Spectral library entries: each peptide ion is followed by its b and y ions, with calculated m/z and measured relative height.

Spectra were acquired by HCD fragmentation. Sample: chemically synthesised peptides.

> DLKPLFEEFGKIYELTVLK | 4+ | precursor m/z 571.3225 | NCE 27
147.113	10	y1
229.118	17	b2
230.660	4	y4^2
260.197	16	y2
287.202	4	y5^2
357.213	4	b3
357.713	3	b6^2
359.265	7	y3
422.234	11	b7^2
433.255	4	y7^2
437.595	6	y11^3
460.313	29	y4
553.845	4	y9^2
567.350	74	b5
572.647	5	y14^3
573.397	21	y5
582.355	45	y10^2
642.692	3	y16^3
655.890	100	y11^2
685.391	60	y17^3
702.440	20	y6
709.390	10	b12^2
714.419	49	b6
720.411	73	y12^2
784.932	73	y13^2
790.922	6	b13^2
843.461	24	b7
855.443	9	b14^2
858.466	14	y14^2
865.503	32	y7
963.535	9	y16^2
972.504	13	b8
978.587	23	y8
1027.582	3	y17^2
1163.703	5	y10

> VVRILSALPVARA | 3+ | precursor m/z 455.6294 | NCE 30
246.156	1	y2
257.161	42	y5^2
313.703	2	y6^2
317.193	11	y3
355.245	1	b3
370.245	2	b7^2
416.262	15	y4
468.329	1	b4
513.314	100	y5
581.413	2	b5
626.398	4	y6
668.445	6	b6
739.482	53	b7
852.567	12	b8

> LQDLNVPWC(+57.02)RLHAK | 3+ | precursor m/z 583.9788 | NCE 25
218.150	1	y2
242.150	17	b2
357.177	5	b3
534.282	12	y8^2
583.816	15	y9^2
584.304	46	b5
640.838	9	y10^2
697.380	12	y11^2
754.893	100	y12^2
802.412	1	b13^2
818.922	18	y13^2
1067.557	5	y8

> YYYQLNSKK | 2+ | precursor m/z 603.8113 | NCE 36
147.113	9	y1
275.208	9	y2
327.134	37	b2
362.240	17	y3
440.748	9	y7^2
476.283	26	y4
522.280	6	y8^2
589.367	46	y5
717.425	31	y6
880.489	100	y7
1043.552	26	y8

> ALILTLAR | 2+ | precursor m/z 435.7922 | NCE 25
175.119	3	y1
185.128	54	b2
246.156	4	y2
298.213	27	b3
343.732	8	y6^2
359.240	11	y3
400.274	1	y7^2
411.297	3	b4
460.288	73	y4
512.344	1	b5
573.372	100	y5
686.456	72	y6

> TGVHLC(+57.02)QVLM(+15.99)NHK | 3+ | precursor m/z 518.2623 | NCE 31
147.113	15	y1
159.076	19	b2
258.145	6	b3
273.129	3	y4^2
284.172	14	y2
329.671	21	y5^2
334.663	7	b6^2
379.205	5	y6^2
395.204	17	b4
398.215	17	y3
398.692	32	b7^2
448.226	12	b8^2
504.768	2	b9^2
508.288	17	b5
523.250	8	y8^2
545.250	52	y4
579.792	8	y9^2
648.321	32	y10^2
658.334	100	y5
668.318	30	b6
697.855	7	y11^2
703.837	4	b12^2
726.366	16	y12^2
757.403	25	y6
796.377	57	b7
885.461	5	y7
895.445	23	b8
1008.530	2	b9
1045.492	4	y8
1158.576	2	y9

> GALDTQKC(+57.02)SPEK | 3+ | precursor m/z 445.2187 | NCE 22
129.066	11	b2
242.150	2	b3
373.208	1	y3
489.240	9	y8^2
546.753	35	y9^2
603.295	100	y10^2
620.271	2	y5

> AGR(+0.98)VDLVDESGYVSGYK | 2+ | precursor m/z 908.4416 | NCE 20
147.113	8	y1
286.151	54	b3
310.176	3	y2
367.198	15	y3
385.219	46	b4
454.230	35	y4
500.246	14	b5
553.298	15	y5
613.330	25	b6
712.399	37	b7
716.361	7	y6
765.870	2	y14^2
773.383	22	y7
827.426	12	b8
844.412	12	y15^2
860.415	27	y8
872.923	3	y16^2
956.468	11	b9
989.457	20	y9
1043.500	9	b10
1100.522	3	b11
1104.484	100	y10
1203.553	53	y11
1263.585	5	b12
1316.637	16	y12
1362.654	10	b13
1431.664	44	y13
1449.686	4	b14
1530.732	19	y14
1669.770	2	b16